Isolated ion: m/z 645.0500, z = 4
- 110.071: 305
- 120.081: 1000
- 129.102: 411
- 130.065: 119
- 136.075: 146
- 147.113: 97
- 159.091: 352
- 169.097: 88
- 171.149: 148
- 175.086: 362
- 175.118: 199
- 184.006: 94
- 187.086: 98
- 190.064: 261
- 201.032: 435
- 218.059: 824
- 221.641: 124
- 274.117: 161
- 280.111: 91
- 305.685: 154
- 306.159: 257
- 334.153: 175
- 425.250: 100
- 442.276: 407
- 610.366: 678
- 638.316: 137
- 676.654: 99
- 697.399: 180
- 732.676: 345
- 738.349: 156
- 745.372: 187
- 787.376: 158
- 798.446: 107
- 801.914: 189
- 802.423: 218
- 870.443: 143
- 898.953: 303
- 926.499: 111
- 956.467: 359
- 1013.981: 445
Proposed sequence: GC[Carbamidomethyl]FWDN[Deamidated]GHLYREDQTSPAPGLR, moderate, 80%; or GC[Carbamidomethyl]FWDNGHLYREDQTSPAPGLR isolated at M+1, very low, 10%
Source protein: Phosphoinositide-3-kinase-interacting protein 1 (PIK3IP1, Q96FE7)
Ions assigned, taking the likeliest candidate: imm H (110.071) | imm F (120.081) | imm Y (136.075) | imm W (159.091) | internal-PA (169.097) | y1+ (175.118) | a2+ (190.064) | b2+ (218.059) | y4++ (221.641) | y6++ (305.685) | internal-FW-CO (306.159) | internal-FW (334.153) | y4-NH3+ (425.250) | y4+ (442.276) | y6+ (610.366) | y7+ (697.399) | y19+++ (738.349) | y13++ (745.372) | y20+++ (787.376) | y8+ (798.446) | y14++ (801.914) | y14++ isotope (802.423) | y15++ (870.443) | y16++ (898.953) | y9+ (926.499) | y17++ (956.467) | y18++ (1013.981)

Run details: Organism(s): Homo sapiens. Method used for fragmentation: HCD.